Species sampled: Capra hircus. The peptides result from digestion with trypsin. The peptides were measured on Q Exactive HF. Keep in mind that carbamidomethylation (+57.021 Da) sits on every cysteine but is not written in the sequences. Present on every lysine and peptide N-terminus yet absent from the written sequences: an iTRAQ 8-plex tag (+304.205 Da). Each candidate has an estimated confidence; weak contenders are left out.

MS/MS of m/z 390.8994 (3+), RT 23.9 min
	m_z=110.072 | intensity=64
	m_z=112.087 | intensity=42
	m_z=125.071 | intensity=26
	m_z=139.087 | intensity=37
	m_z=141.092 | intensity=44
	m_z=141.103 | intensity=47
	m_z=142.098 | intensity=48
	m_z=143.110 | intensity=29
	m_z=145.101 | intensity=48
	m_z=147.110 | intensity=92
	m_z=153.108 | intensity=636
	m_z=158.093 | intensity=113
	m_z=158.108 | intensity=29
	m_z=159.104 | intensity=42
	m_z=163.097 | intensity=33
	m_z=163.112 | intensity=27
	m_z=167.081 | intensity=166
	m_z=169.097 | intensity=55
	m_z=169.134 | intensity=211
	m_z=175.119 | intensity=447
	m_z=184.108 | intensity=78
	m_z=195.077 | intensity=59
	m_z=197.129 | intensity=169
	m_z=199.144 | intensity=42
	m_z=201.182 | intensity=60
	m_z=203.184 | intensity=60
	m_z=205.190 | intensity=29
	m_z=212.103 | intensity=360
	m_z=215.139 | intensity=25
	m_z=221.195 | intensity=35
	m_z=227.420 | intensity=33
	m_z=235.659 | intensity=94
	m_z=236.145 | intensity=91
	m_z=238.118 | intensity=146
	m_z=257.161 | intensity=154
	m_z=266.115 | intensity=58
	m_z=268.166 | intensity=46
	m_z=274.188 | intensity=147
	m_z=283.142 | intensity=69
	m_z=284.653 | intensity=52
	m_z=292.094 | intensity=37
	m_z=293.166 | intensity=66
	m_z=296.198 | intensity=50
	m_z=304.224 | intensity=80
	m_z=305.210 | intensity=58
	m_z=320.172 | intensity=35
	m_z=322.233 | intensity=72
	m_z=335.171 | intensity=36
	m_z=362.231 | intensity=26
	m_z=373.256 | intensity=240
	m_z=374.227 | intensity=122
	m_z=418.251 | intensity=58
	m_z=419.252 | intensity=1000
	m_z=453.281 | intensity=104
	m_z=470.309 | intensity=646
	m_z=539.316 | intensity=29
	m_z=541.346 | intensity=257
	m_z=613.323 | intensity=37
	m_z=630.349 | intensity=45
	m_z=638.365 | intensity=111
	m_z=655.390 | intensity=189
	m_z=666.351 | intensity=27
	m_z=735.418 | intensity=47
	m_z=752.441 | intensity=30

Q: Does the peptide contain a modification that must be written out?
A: None.

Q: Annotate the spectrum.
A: immonium R-17 at 112.087, internal-AP-28 at 141.103, y1-17 at 158.093, internal-AP at 169.097, internal-PV-28 at 169.134, y1 at 175.119, internal-PN-28 at 184.108, internal-PV at 197.129, internal-VV at 199.144, internal-PN at 212.103, y4^2 at 235.659, y2-17 at 257.161, internal-APV at 268.166, y2 at 274.188, internal-PNA at 283.142, internal-PVV at 296.198, tag ion at 305.210, y3 at 373.256, b1 at 419.252, y4-17 at 453.281, y4 at 470.309, y5 at 541.346, b3-17 at 613.323, b3 at 630.349, y6-17 at 638.365, y6 at 655.390, y7-17 at 735.418, y7 at 752.441

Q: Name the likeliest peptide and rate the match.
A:
* NPNAPVVR (99%)

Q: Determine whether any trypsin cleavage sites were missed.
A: It has none.

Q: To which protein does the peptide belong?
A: Pleckstrin homology domain containing A5 (PLEKHA5, A0A452FNX6), residues 166 to 173 (other genes whose proteins hold it: 1).

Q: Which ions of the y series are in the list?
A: y1, y2, y3, y4, y5, y6 and y7.